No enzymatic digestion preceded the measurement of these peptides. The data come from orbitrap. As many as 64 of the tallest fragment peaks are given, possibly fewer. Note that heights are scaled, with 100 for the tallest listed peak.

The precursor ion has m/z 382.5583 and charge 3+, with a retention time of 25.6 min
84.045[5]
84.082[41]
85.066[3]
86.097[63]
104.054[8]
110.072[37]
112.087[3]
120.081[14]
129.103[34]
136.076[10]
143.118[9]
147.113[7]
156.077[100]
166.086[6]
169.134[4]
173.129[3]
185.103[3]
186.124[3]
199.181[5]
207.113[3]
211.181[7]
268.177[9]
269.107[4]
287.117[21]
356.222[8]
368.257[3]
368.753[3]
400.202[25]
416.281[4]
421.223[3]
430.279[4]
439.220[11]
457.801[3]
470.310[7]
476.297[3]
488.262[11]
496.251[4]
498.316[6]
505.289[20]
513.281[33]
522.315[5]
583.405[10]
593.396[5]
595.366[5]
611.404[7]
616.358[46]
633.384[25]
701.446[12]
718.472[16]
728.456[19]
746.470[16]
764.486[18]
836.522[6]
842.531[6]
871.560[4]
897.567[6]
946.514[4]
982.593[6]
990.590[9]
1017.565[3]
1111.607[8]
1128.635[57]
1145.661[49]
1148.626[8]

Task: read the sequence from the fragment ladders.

The precursor has m/z 382.5583 and charge 3+, which gives a neutral mass of 1144.653 Da.

y fragments, read from the C-terminus, starting with one water and one proton (19.018):
y1 156.077: +137.059 = H
y2 287.117: +131.040 = M
y3 400.202: +113.085 = L/I
y4 513.281: +113.079 = L/I
y(n) 1017.565: +504.284 = an open gap
Delta (MH+ - last y): 128.10 = K

Beginning at a proton (1.007), read the b ions from the N-terminus:
b(n) 505.289: +504.282 = an open gap
b(n) 633.384: +128.095 = K
b(n) 746.470: +113.086 = L/I
b(n) 990.590: +244.120 = possibly F + P, or L/I + M
MH+ less water exceeds the last b ion by 137.06, corresponding to H

b 505.289 plus y 1017.565 differs from the neutral mass plus two protons by 376.19 = an open gap

From these steps alone: K[376.19]KLLMH. I and L are not distinguished.

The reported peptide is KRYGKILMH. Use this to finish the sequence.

- RYG: calculated 376.186, observed 376.19
Whole peptide: calculated 1144.654 Da, measured 1144.653.

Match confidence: high, 99%
Assignments: 84.082 [imm(K-NH3)], 86.097 [imm(L/I)], 104.054 [imm(M)], 110.072 [imm(H)], 112.087 [imm(R-NH3)], 136.076 [imm(Y)], 156.077 [y1+], 186.124 [int. GK], 268.177 [b2-NH3+], 269.107 [y2-H2O+], 287.117 [y2+], 400.202 [y3+], 430.279 [b7++], 488.262 [b4-NH3+], 505.289 [b4+], 513.281 [y4+], 616.358 [b5-NH3+], 633.384 [b5+], 718.472 [a6+], 728.456 [b6-H2O+], 746.470 [b6+], 842.531 [b7-NH3+], 990.590 [b8+], 1017.565 [y8+], 1145.661 [precursor+]